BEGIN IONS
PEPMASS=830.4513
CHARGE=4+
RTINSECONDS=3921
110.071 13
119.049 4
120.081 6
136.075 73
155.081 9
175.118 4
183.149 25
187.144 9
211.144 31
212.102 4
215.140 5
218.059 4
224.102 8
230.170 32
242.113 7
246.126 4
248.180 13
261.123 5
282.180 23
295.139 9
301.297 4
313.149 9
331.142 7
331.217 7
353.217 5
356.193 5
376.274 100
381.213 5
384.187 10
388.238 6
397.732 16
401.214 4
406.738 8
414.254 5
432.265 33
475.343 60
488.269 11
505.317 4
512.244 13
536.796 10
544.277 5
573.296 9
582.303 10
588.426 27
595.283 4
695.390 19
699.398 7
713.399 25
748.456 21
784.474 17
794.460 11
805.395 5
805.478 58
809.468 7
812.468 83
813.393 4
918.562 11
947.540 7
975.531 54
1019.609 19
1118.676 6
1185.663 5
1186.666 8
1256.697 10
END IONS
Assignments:
376.274 y1 +K[TMT6plex]
475.343 y2 +V
588.426 y3 +L
748.456 y4 +C[Carbamidomethyl]
805.478 y5 +G
918.562 y6 +L
1019.609 y7 +T
1118.676 y8 +V
331.217 b1 +[TMT6plex]-T
432.265 b2 +T
713.399 b5 +PPS
812.468 b6 +V
975.531 b7 +Y
1185.663 b9 +PL
1256.697 b10 +A
414.254 b2-18
695.390 b5-18
794.460 b6-18
784.474 a6
947.540 a7
155.081 PG internal
183.149 PL-28 internal
187.144 TL-28 internal
211.144 PL internal
215.140 TL internal
218.059 GC[Carbamidomethyl] internal
224.102 PGS-18 internal
242.113 PGS internal
261.123 YP internal
282.180 PLA internal
313.149 APGS internal
331.142 LGC[Carbamidomethyl] internal
381.213 PPSV internal
384.187 PGSAA internal
512.244 PGSAAQ internal
544.277 PPSVY internal
136.075 immonium Y
230.170 cleaved tag
Likeliest peptide: [TMT6plex]-TTPPSVYPLAPGSAAQTNSMVTLGC[Carbamidomethyl]LVK[TMT6plex] [confident]
PTMs: a TMT 6/10/11-plex tag on the N-terminus, carbamidomethylation on C25 and a TMT 6/10/11-plex tag on K28 | Monoisotopic mass: 3317.7769 Da | Cleavages seen: 15 of 27

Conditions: For digestion, trypsin was used.